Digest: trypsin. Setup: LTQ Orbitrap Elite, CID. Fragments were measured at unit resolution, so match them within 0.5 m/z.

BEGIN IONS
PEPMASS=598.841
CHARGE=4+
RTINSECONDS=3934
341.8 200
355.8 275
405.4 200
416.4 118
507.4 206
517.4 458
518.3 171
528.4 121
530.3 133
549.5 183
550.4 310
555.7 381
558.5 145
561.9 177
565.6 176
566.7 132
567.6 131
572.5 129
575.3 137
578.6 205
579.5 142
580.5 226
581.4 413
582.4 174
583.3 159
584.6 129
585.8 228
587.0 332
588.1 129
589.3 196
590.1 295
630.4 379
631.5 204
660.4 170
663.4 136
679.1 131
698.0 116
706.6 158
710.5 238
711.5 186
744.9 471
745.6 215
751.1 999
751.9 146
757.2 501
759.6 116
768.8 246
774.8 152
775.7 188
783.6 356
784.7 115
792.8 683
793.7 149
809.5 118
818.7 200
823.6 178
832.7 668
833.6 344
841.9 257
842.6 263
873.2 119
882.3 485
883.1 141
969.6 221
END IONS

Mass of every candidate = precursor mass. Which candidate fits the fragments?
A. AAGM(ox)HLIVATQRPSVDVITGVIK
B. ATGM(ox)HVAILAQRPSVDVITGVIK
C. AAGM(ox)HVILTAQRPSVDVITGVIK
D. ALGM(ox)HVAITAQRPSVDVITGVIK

Choose A, AAGM(ox)HLIVATQRPSVDVITGVIK. b and y ion matches: 21 for A, 11 for B, 18 for C and 17 for D.

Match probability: 0.99
Matched peaks:
- 751.1: y21^3+
- 792.8: y15^2+
- 832.7: b16^2+
- 757.2: y14^2+
- 882.3: b17^2+
- 517.4: y5
- 555.7: b11^2+ or b16^3+
- 630.4: y6
- 355.8: b7^2+
- 710.5: b7
- 631.5: y6 isotope
- 405.4: b8^2+
- 518.3: y5 isotope
- 706.6: y13^2+
- 774.8: b15^2+ or y22^3+
- 809.5: b8
- 416.4: y4